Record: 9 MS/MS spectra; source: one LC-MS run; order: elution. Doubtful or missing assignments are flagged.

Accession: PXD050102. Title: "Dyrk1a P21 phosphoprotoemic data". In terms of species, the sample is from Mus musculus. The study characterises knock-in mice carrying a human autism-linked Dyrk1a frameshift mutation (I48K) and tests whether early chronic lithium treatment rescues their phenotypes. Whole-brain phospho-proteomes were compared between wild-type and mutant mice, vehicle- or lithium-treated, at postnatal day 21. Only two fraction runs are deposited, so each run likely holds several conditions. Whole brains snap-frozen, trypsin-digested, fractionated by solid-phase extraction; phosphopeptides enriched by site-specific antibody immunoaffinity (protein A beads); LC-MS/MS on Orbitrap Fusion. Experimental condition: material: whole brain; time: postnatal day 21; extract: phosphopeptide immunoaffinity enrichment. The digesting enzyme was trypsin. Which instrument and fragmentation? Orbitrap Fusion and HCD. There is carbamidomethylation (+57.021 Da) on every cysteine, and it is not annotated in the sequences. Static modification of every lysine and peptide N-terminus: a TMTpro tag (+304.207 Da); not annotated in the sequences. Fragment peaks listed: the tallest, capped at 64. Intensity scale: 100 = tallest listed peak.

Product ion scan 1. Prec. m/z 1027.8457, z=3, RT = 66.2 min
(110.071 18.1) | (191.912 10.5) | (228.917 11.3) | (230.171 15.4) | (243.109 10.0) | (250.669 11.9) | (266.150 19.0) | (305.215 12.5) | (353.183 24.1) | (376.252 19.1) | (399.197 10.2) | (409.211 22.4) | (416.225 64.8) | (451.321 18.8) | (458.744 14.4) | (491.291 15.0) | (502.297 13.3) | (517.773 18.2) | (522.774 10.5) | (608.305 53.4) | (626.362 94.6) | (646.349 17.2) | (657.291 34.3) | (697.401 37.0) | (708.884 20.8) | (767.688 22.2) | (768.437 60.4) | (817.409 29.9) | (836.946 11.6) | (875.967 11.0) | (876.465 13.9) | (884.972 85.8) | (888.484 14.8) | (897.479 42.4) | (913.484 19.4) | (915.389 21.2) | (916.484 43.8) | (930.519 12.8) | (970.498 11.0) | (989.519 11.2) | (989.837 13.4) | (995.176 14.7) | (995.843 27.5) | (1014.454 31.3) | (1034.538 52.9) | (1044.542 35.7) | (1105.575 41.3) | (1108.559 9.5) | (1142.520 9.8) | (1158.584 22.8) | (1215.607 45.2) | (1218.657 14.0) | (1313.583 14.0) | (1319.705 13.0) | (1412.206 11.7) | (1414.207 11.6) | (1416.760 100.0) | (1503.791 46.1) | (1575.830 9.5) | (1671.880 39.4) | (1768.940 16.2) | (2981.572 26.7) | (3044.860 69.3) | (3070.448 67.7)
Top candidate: AGS[Phospho]GSGGGVQNGPPASPTLAHEAAPLPSGR (moderate, 70%); or AGSGS[Phospho]GGGVQNGPPASPTLAHEAAPLPSGR (very low, 30%)
Too few site-determining ions to place the modification firmly.
Precursor neutral mass: 3080.515 Da
Fragment ions for the leading candidate: 110.071 imm. H, 243.109 internal QN, 266.150 internal PPA, 305.215 cleaved tag, 353.183 internal PPAS, 376.252 b1, 399.197 y4-NH3, 416.225 y4, 502.297 b3-H3PO4, 517.773 y10++, 626.362 y6, 646.349 b5-H3PO4, 657.291 b4, 697.401 y7, 708.884 y14++, 768.437 y8, 817.409 b8-H3PO4, 875.967 y18-H2O++, 876.465 y18-NH3++, 884.972 y18++, 897.479 y9, 913.484 y19++, 915.389 b8, 916.484 b9-H3PO4, 970.498 y20++, 995.176 p-H3PO4+++, 1014.454 b9, 1034.538 y10, 1044.542 b10-H3PO4, 1105.575 y11, 1108.559 b22-H3PO4++, 1142.520 b10, 1158.584 b11-H3PO4, 1215.607 b12-H3PO4, 1218.657 y12, 1313.583 b12, 1319.705 y13, 1416.760 y14, 1503.791 y15, 1671.880 y17, 1768.940 y18

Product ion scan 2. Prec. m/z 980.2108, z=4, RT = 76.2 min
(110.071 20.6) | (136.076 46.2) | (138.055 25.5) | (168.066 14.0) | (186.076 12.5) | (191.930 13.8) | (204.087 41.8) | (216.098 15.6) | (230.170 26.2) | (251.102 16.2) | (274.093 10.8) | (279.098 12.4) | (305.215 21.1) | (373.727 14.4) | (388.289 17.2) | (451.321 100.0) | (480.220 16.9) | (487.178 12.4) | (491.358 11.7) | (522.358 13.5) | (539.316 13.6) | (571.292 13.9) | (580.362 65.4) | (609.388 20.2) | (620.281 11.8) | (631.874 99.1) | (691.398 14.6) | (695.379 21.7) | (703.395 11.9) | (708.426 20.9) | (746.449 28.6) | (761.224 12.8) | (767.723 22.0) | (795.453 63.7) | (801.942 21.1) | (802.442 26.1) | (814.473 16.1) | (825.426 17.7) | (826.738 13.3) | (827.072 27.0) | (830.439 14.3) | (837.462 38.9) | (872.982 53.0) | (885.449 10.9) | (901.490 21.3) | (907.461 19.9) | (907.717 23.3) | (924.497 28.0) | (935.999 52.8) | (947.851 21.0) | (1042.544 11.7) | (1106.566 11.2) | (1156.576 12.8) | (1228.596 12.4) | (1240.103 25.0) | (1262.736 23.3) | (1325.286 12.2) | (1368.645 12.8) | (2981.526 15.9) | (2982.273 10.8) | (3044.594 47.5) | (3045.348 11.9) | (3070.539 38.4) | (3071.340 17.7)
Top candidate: SPHS[Phospho]PS[Phospho]PIATPPSQSSSCSDAPMLSTVHSAK at M+1 (low, 40%); or S[Phospho]PHSPS[Phospho]PIATPPSQSSSCSDAPMLSTVHSAK at M+1 (very low, 10%); or SPHS[Phospho]PS[Phospho]PIATPPSQ[Deamidated]SSSCSDAPMLSTVHSAK (very low, 5%); or none of these (low, 45%)
Precursor neutral mass: 3916.814 Da (M+1 peak)
Fragment ions for the leading candidate: 110.071 imm. H, 305.215 cleaved tag, 373.727 y4++, 451.321 y1, 480.220 b6-H3PO4++, 522.358 y2, 609.388 y3, 695.379 b4-H3PO4, 746.449 y4, 826.738 y21+++, 827.072 y21+++ isotope

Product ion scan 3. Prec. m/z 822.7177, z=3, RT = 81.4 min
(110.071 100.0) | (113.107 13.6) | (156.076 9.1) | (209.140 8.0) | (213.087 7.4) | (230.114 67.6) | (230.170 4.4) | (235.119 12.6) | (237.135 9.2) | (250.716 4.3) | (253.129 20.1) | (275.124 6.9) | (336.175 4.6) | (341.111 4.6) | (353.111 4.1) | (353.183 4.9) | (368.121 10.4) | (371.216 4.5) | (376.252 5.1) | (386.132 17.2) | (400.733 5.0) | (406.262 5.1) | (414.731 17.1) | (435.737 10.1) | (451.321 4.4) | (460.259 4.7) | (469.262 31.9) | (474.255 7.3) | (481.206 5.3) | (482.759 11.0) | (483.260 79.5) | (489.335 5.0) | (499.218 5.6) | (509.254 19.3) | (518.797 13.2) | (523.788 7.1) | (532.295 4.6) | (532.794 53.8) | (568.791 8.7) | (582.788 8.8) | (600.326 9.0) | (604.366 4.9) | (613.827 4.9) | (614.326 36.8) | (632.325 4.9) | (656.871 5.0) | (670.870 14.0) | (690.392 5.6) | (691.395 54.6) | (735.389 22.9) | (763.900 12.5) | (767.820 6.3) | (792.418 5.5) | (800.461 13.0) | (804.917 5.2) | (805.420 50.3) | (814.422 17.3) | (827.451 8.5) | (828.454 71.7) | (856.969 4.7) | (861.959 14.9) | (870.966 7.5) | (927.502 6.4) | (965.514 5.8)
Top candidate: TPTHEM[Oxidation]FVGFS[Phospho]PSPVAQPH (low, 40%); or TPTHEM[Oxidation]FVGFSPS[Phospho]PVAQPH (very low, 35%); or none of these (very low, 25%)
Too few site-determining ions to place the modification firmly.
Precursor neutral mass: 2465.131 Da
Fragment ions for the leading candidate: 110.071 imm. H, 156.076 y1, 235.119 y2-H2O, 253.129 y2, 371.216 b4++, 406.262 b1, 435.737 b5++, 509.254 b6++, 582.788 b7++, 604.366 b3, 632.325 b8++, 735.389 y7, 814.422 y8-H2O

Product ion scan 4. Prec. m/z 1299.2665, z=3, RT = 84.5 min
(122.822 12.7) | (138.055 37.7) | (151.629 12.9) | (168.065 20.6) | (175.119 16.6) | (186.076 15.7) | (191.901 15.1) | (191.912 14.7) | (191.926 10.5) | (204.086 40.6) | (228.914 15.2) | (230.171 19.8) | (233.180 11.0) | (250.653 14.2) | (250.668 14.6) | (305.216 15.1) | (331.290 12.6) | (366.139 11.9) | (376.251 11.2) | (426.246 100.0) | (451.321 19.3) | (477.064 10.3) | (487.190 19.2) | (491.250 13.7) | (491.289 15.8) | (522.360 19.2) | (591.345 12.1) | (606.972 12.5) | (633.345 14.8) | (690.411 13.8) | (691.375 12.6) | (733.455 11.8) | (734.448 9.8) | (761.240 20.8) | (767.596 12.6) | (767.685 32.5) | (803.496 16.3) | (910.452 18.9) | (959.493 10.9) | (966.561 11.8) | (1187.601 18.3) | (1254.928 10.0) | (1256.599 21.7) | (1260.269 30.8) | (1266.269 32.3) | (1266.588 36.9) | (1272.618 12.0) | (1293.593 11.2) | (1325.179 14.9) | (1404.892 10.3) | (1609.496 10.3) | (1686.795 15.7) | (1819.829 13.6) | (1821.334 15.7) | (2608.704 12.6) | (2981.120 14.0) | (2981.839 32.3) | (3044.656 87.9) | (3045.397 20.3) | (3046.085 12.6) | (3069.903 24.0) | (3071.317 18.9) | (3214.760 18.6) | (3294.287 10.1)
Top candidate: AQSVLYQSDLDESESCTAEDGATSRPLSS[Phospho]PPGR at M+1 (low, 50%); or AQSVLYQSDLDESESCTAEDGATSRPLS[Phospho]SPPGR at M+1 (very low, 5%); or none of these (low, 45%)
Too few site-determining ions to place the modification firmly.
Precursor neutral mass: 3894.778 Da (M+1 peak)
Fragment ions for the leading candidate: 175.119 y1, 305.216 cleaved tag, 376.251 b1, 426.246 y4, 591.345 b3, 690.411 b4, 803.496 b5, 966.561 b6, 1266.269 p-H3PO4+++

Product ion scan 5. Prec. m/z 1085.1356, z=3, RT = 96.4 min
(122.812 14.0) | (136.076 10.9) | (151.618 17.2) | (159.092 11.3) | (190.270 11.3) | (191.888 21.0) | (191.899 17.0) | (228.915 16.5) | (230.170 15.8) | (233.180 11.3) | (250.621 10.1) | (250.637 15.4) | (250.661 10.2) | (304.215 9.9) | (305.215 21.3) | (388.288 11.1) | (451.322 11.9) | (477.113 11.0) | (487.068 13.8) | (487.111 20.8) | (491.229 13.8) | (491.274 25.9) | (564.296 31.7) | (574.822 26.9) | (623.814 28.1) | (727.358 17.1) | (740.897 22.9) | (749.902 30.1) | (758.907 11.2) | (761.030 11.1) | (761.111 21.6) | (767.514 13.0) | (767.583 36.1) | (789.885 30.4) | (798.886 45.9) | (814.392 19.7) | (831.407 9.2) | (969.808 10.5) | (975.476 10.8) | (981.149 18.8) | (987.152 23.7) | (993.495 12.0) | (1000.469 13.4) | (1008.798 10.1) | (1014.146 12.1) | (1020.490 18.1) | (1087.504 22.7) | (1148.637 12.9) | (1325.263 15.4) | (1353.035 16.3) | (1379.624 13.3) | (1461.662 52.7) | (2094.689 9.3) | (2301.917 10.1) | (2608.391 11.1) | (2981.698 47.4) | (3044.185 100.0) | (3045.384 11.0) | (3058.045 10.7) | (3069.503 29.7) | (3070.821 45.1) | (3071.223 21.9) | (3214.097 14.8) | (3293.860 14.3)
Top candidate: GSDYSWSYQT[Phospho]PPSS[Phospho]PSSS[Phospho]NSRK (low, 55%); or GSDYSWSYQT[Phospho]PPS[Phospho]SPSSSNS[Phospho]RK (very low, 15%); or GSDYSWSYQT[Phospho]PPS[Phospho]SPS[Phospho]SSNSRK (very low, 5%); or GSDYSWSYQT[Phospho]PPS[Phospho]SPSSS[Phospho]NSRK (very low, 5%); or none of these (very low, 20%)
Too few site-determining ions to place the modification firmly.
Precursor neutral mass: 3252.385 Da
Fragment ions for the leading candidate: 136.076 imm. Y, 159.092 imm. W, 304.215 y2++, 305.215 cleaved tag, 451.322 y1, 564.296 b3, 574.822 y8-H3PO4++, 623.814 y8++, 727.358 b4, 798.886 y12-H3PO4++, 814.392 b5, 1000.469 b6, 1087.504 b7, 1148.637 y8-H3PO4, 1353.035 b21-H3PO4++, 1461.662 b10-H3PO4

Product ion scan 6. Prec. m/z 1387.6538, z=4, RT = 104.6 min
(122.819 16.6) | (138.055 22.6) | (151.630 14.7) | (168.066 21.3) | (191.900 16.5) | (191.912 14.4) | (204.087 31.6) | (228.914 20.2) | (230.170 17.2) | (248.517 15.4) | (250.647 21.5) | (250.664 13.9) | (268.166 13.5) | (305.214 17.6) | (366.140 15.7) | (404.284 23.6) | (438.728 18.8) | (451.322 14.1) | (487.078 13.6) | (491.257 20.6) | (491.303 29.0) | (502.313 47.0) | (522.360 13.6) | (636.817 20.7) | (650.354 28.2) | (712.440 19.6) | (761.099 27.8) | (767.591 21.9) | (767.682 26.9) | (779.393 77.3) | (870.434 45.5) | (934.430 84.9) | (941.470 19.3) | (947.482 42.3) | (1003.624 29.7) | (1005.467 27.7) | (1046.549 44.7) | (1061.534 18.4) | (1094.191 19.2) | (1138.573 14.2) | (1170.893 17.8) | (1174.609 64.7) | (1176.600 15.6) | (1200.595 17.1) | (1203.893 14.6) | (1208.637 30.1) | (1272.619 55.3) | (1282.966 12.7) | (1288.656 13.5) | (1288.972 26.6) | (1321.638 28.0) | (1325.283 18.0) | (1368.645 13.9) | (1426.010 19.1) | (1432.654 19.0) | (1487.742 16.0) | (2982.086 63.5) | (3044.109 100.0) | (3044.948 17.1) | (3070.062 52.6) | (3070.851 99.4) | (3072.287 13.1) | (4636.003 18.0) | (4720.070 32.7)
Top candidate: VMDEPAVQPSEPVS[Phospho]PSCDYDTETDEAKEDDAKESLS[Phospho]AK at M+1 (low, 40%); or VMDEPAVQPSEPVS[Phospho]PSCDYDTETDEAKEDDAKES[Phospho]LSAK at M+1 (very low, 15%); or VMDEPAVQPSEPVSPS[Phospho]CDYDTETDEAKEDDAKESLS[Phospho]AK at M+1 (very low, 10%); or VMDEPAVQPSEPVSPSCDYDT[Phospho]ETDEAKEDDAKESLS[Phospho]AK at M+1 (very low, 5%); or none of these (very low, 30%)
Too few site-determining ions to place the modification firmly.
Precursor neutral mass: 5546.586 Da (M+1 peak)
Fragment ions for the leading candidate: 305.214 cleaved tag, 404.284 b1, 451.322 y1, 522.360 y2, 650.354 b3, 712.440 y8-H3PO4++, 779.393 b4, 947.482 b6, 1046.549 b7, 1174.609 b8, 1487.742 b11

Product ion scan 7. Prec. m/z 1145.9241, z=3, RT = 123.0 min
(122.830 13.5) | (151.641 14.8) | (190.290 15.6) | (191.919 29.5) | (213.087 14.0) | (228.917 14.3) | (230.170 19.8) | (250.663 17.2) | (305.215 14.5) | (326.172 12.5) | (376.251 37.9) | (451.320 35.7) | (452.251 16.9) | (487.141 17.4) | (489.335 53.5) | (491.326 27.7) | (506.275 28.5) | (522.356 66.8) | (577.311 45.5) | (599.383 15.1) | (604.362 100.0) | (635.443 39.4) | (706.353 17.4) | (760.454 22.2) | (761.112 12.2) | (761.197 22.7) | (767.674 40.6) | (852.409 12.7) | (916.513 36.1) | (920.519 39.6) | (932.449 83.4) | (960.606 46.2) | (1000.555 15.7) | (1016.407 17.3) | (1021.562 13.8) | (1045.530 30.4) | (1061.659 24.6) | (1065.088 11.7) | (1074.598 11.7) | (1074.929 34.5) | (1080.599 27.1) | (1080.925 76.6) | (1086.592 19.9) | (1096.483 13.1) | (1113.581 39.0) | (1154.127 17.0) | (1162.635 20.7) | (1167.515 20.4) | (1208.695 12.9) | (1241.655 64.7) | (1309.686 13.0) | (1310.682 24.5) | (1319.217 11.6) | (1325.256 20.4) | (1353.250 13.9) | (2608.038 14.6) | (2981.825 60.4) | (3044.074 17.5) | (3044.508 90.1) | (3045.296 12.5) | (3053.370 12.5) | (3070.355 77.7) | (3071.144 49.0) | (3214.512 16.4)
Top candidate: ALN[Deamidated]GVS[Phospho]SPVSSNPKS[Phospho]PVLPEEAPFSR (high, 90%)
Calculated monoisotopic mass: 3434.7021 Da; Precursor neutral mass: 3434.750 Da
Fragment ions: 305.215 cleaved tag, 376.251 b1, 489.335 b2, 506.275 y4, 577.311 y5, 604.362 b3, 706.353 y6, 760.454 b5, 916.513 b7-H3PO4, 920.519 y14-H3PO4++, 932.449 y8, 1045.530 y9, 1162.635 y19-H3PO4++, 1241.655 y11, 1310.682 y12-H3PO4

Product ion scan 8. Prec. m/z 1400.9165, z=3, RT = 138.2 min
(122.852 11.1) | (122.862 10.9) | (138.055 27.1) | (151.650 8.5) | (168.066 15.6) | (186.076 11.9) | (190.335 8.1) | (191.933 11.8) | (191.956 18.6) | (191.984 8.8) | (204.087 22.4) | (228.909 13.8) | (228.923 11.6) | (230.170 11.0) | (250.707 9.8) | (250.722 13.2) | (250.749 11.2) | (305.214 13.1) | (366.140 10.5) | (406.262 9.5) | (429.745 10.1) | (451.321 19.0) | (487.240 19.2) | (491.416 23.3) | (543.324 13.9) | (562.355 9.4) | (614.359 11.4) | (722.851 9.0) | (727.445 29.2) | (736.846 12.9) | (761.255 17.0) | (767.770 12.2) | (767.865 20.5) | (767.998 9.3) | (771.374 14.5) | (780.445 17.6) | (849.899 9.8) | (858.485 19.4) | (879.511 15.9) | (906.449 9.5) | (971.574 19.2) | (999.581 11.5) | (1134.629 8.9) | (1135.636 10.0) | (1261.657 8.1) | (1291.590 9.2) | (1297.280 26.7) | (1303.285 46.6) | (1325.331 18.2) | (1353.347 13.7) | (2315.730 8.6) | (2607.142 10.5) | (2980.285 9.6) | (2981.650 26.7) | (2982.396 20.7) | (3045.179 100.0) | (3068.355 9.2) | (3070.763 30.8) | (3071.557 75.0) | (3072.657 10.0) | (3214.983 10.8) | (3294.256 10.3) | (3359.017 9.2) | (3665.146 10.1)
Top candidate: THALMLYFS[Phospho]GEQSDDDISS[Phospho]PS[Phospho]DHEDVKEAE (very low, 30%); or THALMLYFSGEQS[Phospho]DDDISS[Phospho]PS[Phospho]DHEDVKEAE (very low, 15%); or THALMLYFSGEQSDDDIS[Phospho]S[Phospho]PS[Phospho]DHEDVKEAE (very low, 15%); or THALMLYFS[Phospho]GEQS[Phospho]DDDISSPS[Phospho]DHEDVKEAE (very low, 10%); or none of these (very low, 30%)
Too few site-determining ions to place the modification firmly.
Precursor neutral mass: 4199.728 Da
Fragment ions for the leading candidate: 305.214 cleaved tag, 406.262 b1, 429.745 b5++, 543.324 b2, 614.359 b3, 722.851 y10-H3PO4++, 727.445 b4, 771.374 y11-H3PO4++, 780.445 y4, 858.485 b5, 879.511 y5, 971.574 b6, 1134.629 b7, 1135.636 b7 isotope

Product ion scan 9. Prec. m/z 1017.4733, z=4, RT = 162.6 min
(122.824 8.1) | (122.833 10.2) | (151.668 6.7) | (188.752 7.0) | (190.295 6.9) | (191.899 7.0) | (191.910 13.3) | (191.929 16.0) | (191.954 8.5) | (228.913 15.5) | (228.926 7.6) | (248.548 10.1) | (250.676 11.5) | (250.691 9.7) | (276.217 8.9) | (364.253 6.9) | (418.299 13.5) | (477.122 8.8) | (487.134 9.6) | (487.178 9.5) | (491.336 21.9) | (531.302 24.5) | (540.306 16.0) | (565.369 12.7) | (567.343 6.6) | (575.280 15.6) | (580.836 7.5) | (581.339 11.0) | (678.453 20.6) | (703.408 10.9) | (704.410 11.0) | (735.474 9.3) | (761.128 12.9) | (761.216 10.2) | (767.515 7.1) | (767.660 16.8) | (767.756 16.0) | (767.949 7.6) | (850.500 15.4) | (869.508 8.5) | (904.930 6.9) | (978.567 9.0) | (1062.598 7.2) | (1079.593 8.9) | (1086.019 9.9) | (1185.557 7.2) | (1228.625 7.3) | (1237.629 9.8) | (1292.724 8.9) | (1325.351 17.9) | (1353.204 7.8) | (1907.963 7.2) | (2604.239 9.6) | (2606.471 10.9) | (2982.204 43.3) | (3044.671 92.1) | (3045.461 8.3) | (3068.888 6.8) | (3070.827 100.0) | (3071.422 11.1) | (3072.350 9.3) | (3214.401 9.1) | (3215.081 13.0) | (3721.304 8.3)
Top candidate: LFLGDQTVNLPTSGPGT[Phospho]PDSIEGVS[Phospho]QHLS[Phospho]PESSR (very low, 20%); or LFLGDQTVNLPTSGPGTPDS[Phospho]IEGVS[Phospho]QHLS[Phospho]PESSR (very low, 15%); or LFLGDQTVNLPTSGPGT[Phospho]PDS[Phospho]IEGVSQHLS[Phospho]PESSR (very low, 10%); or LFLGDQTVNLPTS[Phospho]GPGTPDSIEGVS[Phospho]QHLS[Phospho]PESSR (very low, 10%); or none of these (low, 45%)
Too few site-determining ions to place the modification firmly.
Precursor neutral mass: 4065.864 Da
Fragment ions for the leading candidate: 418.299 b1, 565.369 b2, 575.280 y5, 678.453 b3, 735.474 b4, 850.500 b5, 978.567 b6, 1292.724 b9